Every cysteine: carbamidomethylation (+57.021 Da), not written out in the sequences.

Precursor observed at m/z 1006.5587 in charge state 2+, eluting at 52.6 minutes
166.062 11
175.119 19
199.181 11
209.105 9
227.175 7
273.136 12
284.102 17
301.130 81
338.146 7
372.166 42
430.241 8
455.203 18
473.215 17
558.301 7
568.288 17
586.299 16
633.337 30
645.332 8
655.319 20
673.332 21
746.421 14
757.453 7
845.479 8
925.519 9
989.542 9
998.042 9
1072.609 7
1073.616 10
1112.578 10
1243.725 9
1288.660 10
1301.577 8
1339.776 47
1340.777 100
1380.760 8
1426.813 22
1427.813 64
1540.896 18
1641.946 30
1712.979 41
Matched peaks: 175.119 (y1), 633.337 (y5), 746.421 (y6), 1072.609 (y9), 1339.776 (y12), 1426.813 (y13), 301.130 (b2), 372.166 (b3), 473.215 (b4), 586.299 (b5), 673.332 (b6), 455.203 (b4-H2O), 568.288 (b5-H2O), 655.319 (b6-H2O), 273.136 (a2), 558.301 (a5), 645.332 (a6), 998.042 (p-NH3^2+), 209.105 (int. HA)
Putative peptide: YHATLSPGLNIVLPFVDR
Confidence in the match: firm
Close rivals: none in contention
Modifications: none
Chemical formula: C94H146N24O25
Mass error: +6.8 ppm
Share of listed intensity explained: 51%
Bond coverage: 9 of 17
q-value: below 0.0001
Precursor neutral mass: 2011.103 Da
Residues the ladder does not order: Y1-H2, P7-L9, N10-V12, P14-D17

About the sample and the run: The specimen is from Burkholderia sp. H5.7(2011). Conditions of this sample: strain: SRS-46; genome: SAMN08567954; material: cells; treatment: untreated (no uranium); dose: 0 µM uranium; time: 1 day; medium: 4 M medium with 0.04% yeast extract. Proteolysis: trypsin. Instrument | Q Exactive.